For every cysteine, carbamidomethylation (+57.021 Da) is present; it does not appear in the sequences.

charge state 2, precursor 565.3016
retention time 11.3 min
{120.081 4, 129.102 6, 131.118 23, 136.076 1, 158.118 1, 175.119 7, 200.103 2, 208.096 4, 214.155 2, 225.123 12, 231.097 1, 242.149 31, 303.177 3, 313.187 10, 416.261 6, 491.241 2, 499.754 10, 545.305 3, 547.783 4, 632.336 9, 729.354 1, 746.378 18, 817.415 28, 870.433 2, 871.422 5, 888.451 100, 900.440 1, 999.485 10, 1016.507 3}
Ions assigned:
m/z 175.119: y1
m/z 303.177: y2
m/z 416.261: y3
m/z 545.305: y4
m/z 632.336: y5
m/z 746.378: y6
m/z 817.415: y7
m/z 888.451: y8
m/z 1016.507: y9
m/z 242.149: b2
m/z 313.187: b3
m/z 729.354: y6-NH3
m/z 871.422: y8-NH3
m/z 999.485: y9-NH3
m/z 499.754: y9-H2O^2
m/z 225.123: b2-NH3
m/z 214.155: a2
m/z 200.103: internal QA
Top candidate: LQAANSELQR (confidence 99%)
Chemical formula: C46H80N16O17
Calculated monoisotopic mass: 1128.5887 Da
Precursor mass error: -0.1 ppm
Species: Stylophora pistillata
Precursor neutral mass: 1128.589 Da
Stretches of unproven order: none

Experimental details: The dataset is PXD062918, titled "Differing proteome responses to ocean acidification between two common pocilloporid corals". organism=Stylophora pistillata. Tissue lysed in 5% SDS buffer with grinding and sonication, reduced (DTT), alkylated (IAA), ethanol-precipitated, digested with trypsin, C18 SPE desalted; label-free LC-MS/MS on Q Exactive HF (P. damicornis) and Orbitrap Fusion Lumos. Sample conditions: material: whole body tissue; treatment: seawater pCO2 ~940 ppm; time: 62 days; medium: seawater at 28 C; method: Q Exactive HF, label-free. Proteins were cut into peptides with trypsin. Precursor fragmentation: HCD.